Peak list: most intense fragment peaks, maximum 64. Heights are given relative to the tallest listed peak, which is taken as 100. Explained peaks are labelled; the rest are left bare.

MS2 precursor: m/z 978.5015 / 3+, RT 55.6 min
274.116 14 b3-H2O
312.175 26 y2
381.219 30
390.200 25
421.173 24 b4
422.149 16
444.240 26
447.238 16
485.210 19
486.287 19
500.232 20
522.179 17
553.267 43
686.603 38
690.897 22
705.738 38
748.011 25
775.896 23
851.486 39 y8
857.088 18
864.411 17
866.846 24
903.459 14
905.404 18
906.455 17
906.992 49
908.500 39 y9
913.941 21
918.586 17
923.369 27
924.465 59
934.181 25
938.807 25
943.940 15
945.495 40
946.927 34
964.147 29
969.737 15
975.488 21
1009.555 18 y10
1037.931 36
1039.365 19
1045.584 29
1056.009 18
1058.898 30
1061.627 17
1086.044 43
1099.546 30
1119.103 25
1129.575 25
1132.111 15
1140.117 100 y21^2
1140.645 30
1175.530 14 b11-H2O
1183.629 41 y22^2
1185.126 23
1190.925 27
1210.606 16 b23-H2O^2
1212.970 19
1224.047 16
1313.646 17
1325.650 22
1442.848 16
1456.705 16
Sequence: FGSEFSPELQASFQK(carb)VVTGVANALAHR [outside chance]
Precursor neutral mass: 2932.483 Da

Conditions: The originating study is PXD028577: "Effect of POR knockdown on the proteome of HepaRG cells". Origin (species): Homo sapiens. Experimental condition: strain: HepaRG; material: differentiated HepaRG cells. Digestion of the proteins employed trypsin. Spectra were acquired on 6550 iFunnel Q-TOF LC/MS.